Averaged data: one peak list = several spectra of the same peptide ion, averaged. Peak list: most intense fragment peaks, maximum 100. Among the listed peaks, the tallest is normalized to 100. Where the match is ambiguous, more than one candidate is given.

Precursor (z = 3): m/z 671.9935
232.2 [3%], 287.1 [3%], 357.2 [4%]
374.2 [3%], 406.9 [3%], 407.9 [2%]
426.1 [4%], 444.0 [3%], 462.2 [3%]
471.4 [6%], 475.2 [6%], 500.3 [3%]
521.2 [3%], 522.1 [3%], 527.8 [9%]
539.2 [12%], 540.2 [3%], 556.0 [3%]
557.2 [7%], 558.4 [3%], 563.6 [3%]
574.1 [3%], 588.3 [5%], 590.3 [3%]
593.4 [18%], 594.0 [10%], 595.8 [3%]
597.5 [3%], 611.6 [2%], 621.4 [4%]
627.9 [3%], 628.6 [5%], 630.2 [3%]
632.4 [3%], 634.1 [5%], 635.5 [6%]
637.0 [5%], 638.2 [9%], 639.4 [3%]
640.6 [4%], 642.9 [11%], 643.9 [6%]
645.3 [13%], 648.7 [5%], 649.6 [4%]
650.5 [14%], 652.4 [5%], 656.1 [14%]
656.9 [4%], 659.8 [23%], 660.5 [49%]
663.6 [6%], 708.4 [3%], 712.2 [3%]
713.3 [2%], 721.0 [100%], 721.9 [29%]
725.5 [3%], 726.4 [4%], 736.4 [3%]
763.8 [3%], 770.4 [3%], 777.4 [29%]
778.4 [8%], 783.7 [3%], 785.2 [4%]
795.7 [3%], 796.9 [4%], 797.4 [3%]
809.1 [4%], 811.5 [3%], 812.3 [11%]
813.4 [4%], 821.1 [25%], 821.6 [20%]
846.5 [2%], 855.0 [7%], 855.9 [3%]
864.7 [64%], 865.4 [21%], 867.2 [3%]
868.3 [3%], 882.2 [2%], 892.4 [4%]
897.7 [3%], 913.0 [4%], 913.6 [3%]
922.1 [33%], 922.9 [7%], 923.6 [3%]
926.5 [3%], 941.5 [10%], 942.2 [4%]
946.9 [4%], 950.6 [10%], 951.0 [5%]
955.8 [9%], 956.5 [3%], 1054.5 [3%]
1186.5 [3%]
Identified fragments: 232.2: y2, 475.2: y4, 588.3: y5, 725.5: y6, 812.3: y7, 941.5: y8, 1054.5: y9, 527.8: y9++, 593.4: y10++, 642.9: y11++, 721.0: y13++, 777.4: y14++, 821.1: y15++, 864.7: y16++, 922.1: y17++, 950.6: y18++, 287.1: b3, 374.2: b4, 574.1: b6, 645.3: b13++ or a7, 813.4: y7 isotope
Peptide matches: {"NGDSSIVGVMIESHINEGR": "almost certain, 99%"}
Molecular formula: C82H136N26O31S
Matched intensity: 44%
Cleavages seen: 15 of 18
From protein: Phospho-2-dehydro-3-deoxyheptonate aldolase, tyrosine-inhibited (aro4, Q9UT09)
Order taken from the database: V7-G8, N16-E17, G18-R19

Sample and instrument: The sample material stems from Schizosaccharomyces pombe. Fragmentation used: CID. MS2 resolution: low (0.5 m/z tolerance).